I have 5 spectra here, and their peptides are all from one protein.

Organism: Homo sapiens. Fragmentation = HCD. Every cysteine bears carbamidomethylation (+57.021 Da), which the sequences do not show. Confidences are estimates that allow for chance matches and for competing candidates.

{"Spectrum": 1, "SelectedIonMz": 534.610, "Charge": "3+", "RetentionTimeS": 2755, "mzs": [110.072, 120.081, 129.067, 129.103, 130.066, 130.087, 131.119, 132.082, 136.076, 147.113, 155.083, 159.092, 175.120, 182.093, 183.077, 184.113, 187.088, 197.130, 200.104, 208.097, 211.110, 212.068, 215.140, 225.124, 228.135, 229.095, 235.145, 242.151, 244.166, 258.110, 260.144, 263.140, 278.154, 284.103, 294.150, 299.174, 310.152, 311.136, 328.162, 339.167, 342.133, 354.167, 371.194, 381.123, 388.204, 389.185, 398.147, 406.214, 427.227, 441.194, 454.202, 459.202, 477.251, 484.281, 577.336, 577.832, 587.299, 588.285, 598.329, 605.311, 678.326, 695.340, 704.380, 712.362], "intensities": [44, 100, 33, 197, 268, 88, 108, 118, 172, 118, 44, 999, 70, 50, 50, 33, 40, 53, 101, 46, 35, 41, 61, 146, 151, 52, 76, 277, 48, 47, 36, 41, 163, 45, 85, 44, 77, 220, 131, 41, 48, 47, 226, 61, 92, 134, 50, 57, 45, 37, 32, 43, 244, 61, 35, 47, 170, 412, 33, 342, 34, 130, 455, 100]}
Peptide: LQEINNWVQAQMK
Est. probability: 0.99
Peak annotations:
y1-18 129.103
y1-17 130.087
y1 147.113
Imm-W 159.092
int. QA 200.104
b2-17 225.124
int. IN 228.135
int. NN 229.095
b2 242.151
int. QE 258.110
y2-18 260.144
y2 278.154
int. VQA 299.174
int. QAQ 328.162
b3-17 354.167
b3 371.194
y3-18 388.204
y3-17 389.185
y3 406.214
int. QAQM 459.202
y4 477.251
b4 484.281
y5-17 588.285
y5 605.311
b6-17 695.340
y6 704.380
b6 712.362

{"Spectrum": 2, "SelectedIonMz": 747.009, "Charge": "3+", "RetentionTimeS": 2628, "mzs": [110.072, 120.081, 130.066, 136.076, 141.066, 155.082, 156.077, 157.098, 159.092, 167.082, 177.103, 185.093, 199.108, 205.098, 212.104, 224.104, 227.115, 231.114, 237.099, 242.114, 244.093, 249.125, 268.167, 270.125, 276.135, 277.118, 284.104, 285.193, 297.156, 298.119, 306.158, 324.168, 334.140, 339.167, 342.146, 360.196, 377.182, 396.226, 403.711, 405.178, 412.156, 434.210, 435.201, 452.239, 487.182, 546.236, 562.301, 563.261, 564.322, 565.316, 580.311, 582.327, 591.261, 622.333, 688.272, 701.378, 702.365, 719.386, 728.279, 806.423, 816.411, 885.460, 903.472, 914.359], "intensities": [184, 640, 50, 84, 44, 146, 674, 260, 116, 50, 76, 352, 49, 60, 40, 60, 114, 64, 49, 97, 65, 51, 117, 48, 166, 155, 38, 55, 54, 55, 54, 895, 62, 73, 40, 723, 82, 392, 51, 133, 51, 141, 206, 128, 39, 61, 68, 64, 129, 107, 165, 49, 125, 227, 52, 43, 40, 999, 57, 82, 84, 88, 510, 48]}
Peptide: AGFEWNEDGAGTTPSPGLQPAH
Est. probability: 0.99
Peak annotations:
Imm-H 110.072
Imm-F 120.081
int. PG 155.082
y1 156.077
int. PS-28 157.098
Imm-W 159.092
int. PS-18 167.082
int. GF-28 177.103
int. PS 185.093
int. TP 199.108
int. GF 205.098
int. SPG-18 224.104
y2 227.115
int. SPG 242.114
int. NE 244.093
int. FE-28 249.125
int. PGL 268.167
b3 276.135
int. FE 277.118
int. QPA 297.156
y3-18 306.158
y3 324.168
int. GFE 334.140
int. PSPG 339.167
y7^2 360.196
a4 377.182
int. PGLQ 396.226
y8^2 403.711
b4 405.178
y4-17 435.201
y9^2 452.239
a5 563.261
y5 565.316
int. PSPGLQ 580.311
b5 591.261
y6 622.333
b6-17 688.272
y7-17 702.365
y7 719.386
y8 806.423
y9-18 885.460
y9 903.472

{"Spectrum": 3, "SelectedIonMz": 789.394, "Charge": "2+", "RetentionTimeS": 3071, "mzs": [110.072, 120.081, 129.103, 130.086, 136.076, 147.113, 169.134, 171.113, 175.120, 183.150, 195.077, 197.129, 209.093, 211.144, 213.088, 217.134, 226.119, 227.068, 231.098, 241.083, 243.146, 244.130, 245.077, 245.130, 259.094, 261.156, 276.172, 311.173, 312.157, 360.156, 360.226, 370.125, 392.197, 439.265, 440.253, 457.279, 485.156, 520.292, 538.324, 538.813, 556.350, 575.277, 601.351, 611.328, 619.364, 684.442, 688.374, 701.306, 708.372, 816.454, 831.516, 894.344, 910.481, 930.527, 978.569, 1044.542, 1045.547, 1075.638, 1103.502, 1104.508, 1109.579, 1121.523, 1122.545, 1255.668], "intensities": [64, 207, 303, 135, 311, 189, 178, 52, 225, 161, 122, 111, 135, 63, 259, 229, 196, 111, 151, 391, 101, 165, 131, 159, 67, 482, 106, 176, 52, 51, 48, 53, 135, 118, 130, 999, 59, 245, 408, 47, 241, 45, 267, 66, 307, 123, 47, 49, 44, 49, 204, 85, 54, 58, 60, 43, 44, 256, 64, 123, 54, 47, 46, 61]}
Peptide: EEEDPFFKVPVNK
Est. probability: 0.90
Peak annotations:
Imm-F 120.081
y1-18 129.103
y1-17 130.086
y1 147.113
int. VP-28 169.134
int. VP 197.129
int. DP 213.088
int. PF-28 217.134
int. ED-18 227.068
a2 231.098
b2-18 241.083
y2-18 243.146
y2-17 244.130
int. ED 245.077
int. PF 245.130
b2 259.094
y2 261.156
int. FK 276.172
int. PVN 311.173
int. DPF 360.156
y3 360.226
b3-18 370.125
int. PFF 392.197
y4-18 439.265
y4-17 440.253
y4 457.279
b4-18 485.156
int. PFFK 520.292
y9^2 538.324
y5 556.350
int. PFFKV 619.364
y6 684.442
y7 831.516
b7 894.344
y8 978.569
y9 1075.638
b9-18 1103.502
b9-17 1104.508
b9 1121.523

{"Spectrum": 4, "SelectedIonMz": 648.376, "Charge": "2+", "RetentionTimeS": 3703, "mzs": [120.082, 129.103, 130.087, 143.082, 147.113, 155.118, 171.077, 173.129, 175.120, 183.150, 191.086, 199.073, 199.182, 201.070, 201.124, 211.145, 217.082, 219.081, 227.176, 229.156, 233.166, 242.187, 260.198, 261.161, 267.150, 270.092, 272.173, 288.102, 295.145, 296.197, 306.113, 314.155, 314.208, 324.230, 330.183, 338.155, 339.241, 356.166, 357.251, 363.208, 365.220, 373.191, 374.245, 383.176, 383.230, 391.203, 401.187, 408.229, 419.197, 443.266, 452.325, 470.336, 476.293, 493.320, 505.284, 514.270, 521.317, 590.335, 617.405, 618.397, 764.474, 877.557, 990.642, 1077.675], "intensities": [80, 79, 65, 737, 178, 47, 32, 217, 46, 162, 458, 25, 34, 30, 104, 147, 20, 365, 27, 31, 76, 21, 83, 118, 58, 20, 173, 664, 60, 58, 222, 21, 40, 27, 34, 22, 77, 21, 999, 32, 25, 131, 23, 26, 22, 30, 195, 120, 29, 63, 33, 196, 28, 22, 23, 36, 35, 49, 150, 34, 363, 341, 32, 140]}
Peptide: SMSIIFFLPLK
Est. probability: 0.99
Peak annotations:
Imm-F 120.082
y1-18 129.103
y1-17 130.087
y1 147.113
int. SI-28 173.129
int. LP-28 183.150
a2 191.086
int. II-28 199.182
b2-18 201.070
int. SI 201.124
int. LP 211.145
b2 219.081
int. II 227.176
int. IF-28 233.166
y2-18 242.187
y2 260.198
int. IF 261.161
int. FF-28 267.150
b3-18 288.102
int. FF 295.145
int. SII-18 296.197
b3 306.113
int. SII 314.208
int. LPL 324.230
y3-18 339.241
y3 357.251
int. IIF 374.245
a4 391.203
b4-18 401.187
int. IFF 408.229
b4 419.197
y4-18 452.325
y4 470.336
int. FFLP 505.284
b5-18 514.270
int. IIFF 521.317
y5 617.405
y6 764.474
y7 877.557
y8 990.642
y9 1077.675

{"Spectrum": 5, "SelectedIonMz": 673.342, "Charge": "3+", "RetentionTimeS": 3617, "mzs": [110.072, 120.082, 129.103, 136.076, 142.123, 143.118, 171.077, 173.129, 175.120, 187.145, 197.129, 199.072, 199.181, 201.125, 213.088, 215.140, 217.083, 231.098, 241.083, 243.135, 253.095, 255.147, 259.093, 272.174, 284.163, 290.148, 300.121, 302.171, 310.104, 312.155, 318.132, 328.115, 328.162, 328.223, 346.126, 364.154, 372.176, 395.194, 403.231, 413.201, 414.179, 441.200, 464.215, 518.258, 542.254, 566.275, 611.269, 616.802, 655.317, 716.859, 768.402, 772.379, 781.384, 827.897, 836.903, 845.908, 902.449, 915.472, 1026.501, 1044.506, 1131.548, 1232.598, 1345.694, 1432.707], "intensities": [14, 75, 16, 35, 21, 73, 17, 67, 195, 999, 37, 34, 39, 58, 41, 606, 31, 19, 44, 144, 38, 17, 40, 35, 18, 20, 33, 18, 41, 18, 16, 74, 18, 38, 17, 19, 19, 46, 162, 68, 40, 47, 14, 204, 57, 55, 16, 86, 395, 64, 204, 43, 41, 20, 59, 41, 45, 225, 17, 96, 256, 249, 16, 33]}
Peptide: TLIEESLTSEFIHDIDR
Est. probability: 0.99
Peak annotations:
Imm-H 110.072
Imm-F 120.082
int. SL-28 173.129
y1 175.120
a2 187.145
b2-18 197.129
int. ES-18 199.072
int. SL 201.125
b2 215.140
int. ES 217.083
int. EE-28 231.098
int. EE-18 241.083
int. IE 243.135
int. HD 253.095
int. EE 259.093
int. SLT-18 284.163
y2 290.148
int. TSE-18 300.121
int. SLT 302.171
int. TSE 318.132
int. EES-18 328.115
y5^2 328.162
b3 328.223
int. EES 346.126
int. SEF 364.154
int. IEE 372.176
y3 403.231
y4 518.258
y9^2 566.275
y10^2 616.802
y5 655.317
y12^2 716.859
y6 768.402
y13-18^2 772.379
y13^2 781.384
y14-18^2 836.903
y14^2 845.908
y15^2 902.449
y7 915.472
y8-18 1026.501
y8 1044.506
y9 1131.548
y10 1232.598
y11 1345.694
y12 1432.707

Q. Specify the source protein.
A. Pigment epithelium-derived factor (SERPINF1, P36955).

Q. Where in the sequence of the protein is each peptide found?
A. EEEDPFFKVPVNK (41-53), LQEINNWVQAQMK (177-189), SMSIIFFLPLK (271-281), TLIEESLTSEFIHDIDR (287-303), AGFEWNEDGAGTTPSPGLQPAH (360-381).

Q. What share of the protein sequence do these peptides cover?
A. 76 of the 418 residues, or 18%.